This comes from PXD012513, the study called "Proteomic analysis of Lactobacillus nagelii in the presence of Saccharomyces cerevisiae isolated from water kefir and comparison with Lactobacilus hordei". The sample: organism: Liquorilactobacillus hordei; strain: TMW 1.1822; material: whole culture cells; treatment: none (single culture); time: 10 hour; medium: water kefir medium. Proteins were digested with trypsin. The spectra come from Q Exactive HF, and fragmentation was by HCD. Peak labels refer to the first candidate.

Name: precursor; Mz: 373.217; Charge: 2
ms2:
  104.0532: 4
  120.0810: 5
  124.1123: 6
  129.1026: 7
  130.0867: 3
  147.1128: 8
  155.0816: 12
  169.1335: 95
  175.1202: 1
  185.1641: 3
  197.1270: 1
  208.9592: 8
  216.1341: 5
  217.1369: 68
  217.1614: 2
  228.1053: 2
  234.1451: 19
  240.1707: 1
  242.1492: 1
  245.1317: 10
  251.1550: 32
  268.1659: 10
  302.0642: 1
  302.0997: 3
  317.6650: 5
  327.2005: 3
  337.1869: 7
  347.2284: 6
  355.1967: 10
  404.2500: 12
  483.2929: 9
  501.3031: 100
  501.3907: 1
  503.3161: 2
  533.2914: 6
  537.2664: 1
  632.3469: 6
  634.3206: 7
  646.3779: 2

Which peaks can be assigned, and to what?
147.1128 -> y1 +K; 234.1451 -> y2 +S; 347.2284 -> y3 +L; 404.2500 -> y4 +G; 501.3031 -> y5 +P; 251.1550 -> y5^2+; 632.3469 -> y6 +M; 245.1317 -> b2 +LM; 129.1026 -> y1-18; 130.0867 -> y1-17; 216.1341 -> y2-18; 483.2929 -> y5-18; 242.1492 -> y5-18^2+; 217.1369 -> a2; 155.0816 -> PG internal; 268.1659 -> PGL internal; 355.1967 -> PGLS internal; 104.0532 -> immonium M

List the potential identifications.
LMPGLSK, confident

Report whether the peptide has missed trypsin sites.
Count: 0.